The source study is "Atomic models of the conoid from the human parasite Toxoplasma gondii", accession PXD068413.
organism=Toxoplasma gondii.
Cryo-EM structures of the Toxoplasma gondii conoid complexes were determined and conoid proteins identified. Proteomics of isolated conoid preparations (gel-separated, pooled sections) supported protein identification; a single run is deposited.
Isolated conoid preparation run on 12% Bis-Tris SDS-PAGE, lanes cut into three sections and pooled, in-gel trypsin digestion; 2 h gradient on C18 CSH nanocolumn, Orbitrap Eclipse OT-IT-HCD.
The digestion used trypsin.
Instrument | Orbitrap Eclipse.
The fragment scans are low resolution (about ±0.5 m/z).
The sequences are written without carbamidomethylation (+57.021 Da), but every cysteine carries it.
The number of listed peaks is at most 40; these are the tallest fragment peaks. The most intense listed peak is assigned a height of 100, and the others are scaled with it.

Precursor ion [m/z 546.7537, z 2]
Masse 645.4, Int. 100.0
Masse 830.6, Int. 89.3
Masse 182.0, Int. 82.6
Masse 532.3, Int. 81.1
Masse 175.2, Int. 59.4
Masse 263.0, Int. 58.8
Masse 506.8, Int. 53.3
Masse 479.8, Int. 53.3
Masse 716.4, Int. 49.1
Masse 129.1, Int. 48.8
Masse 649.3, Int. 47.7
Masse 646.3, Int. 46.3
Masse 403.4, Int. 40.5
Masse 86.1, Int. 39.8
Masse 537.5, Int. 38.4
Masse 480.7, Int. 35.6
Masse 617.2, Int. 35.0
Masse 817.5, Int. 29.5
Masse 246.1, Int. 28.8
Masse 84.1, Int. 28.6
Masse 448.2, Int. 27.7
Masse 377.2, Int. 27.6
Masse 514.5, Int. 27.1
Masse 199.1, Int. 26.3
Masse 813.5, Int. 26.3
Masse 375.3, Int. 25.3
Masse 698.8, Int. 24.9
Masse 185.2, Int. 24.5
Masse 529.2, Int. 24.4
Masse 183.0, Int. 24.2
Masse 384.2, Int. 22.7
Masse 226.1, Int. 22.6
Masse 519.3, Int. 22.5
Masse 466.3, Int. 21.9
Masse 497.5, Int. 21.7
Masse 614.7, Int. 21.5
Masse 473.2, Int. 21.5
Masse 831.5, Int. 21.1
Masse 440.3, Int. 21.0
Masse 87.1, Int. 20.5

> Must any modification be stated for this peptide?
Yes, it has oxidation on M2.

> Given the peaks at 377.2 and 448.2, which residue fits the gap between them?
gap=71.0; residue=alanine (A); residue mass=71.0

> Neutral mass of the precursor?
By the relation M = (m/z − 1.00728) × 2, M is 1091.493 Da.

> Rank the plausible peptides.
DM[Oxidation]NALEVER
Confidence: firm

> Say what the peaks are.
175.2 = y1, 403.4 = y3, 532.3 = y4, 645.4 = y5, 716.4 = y6, 830.6 = y7, 263.0 = b2, 377.2 = b3, 448.2 = b4, 813.5 = y7-NH3, 246.1 = b2-NH3, 537.5 = precursor-H2O 2+, 86.1 = imm(L/I), 646.3 = y5 M+1, 831.5 = y7 M+1

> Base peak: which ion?
It is y5 at m/z 645.4: the last 5 residues (LEVER), charge 1+.

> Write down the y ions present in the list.
y1, y3, y4, y5, y6 and y7.